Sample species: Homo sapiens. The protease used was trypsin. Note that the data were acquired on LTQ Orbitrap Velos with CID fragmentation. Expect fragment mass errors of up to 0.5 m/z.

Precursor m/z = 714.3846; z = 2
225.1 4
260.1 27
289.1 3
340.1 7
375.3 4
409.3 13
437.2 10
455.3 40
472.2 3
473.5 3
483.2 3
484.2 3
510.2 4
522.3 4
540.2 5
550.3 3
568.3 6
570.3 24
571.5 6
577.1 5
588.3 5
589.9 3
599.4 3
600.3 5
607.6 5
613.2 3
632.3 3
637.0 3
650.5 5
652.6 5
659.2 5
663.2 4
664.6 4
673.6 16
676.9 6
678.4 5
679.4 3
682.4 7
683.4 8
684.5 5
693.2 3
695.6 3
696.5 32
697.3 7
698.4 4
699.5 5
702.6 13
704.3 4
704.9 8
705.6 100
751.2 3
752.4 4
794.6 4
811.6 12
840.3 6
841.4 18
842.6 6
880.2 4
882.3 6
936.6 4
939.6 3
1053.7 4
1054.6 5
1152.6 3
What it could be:
  QM[+15.9949]VGGQQLPALAAK 99%
Formula: C61H106N18O19S
Theoretical neutral mass: 1426.7602 Da
Precursor mass error: -3.9 ppm
Matched intensity: 46%
Source protein: Histone-lysine N-methyltransferase, H3 lysine-36 specific (NSD1, Q96L73)
Location: 2582-2595
Protein's organism: Homo sapiens
Neutral mass: 1426.755 Da
Order taken from the database: Q1-M2, A10-L11, A12-K14
Ion assignments:
289.1 y3 +AAK
473.5 y5 +AL
570.3 y6 +P
683.4 y7 +L
811.6 y8 +Q
939.6 y9 +Q
1053.7 y11 +GG
1152.6 y12 +V
375.3 b3 +QM[+15.9949]V
455.3 y5-H2O
472.2 b5-NH3
600.3 b6-NH3
840.3 b8-H2O
841.4 b8-NH3
705.6 prec-H2O 2+
571.5 y6 isotope
842.6 b8-NH3 isotope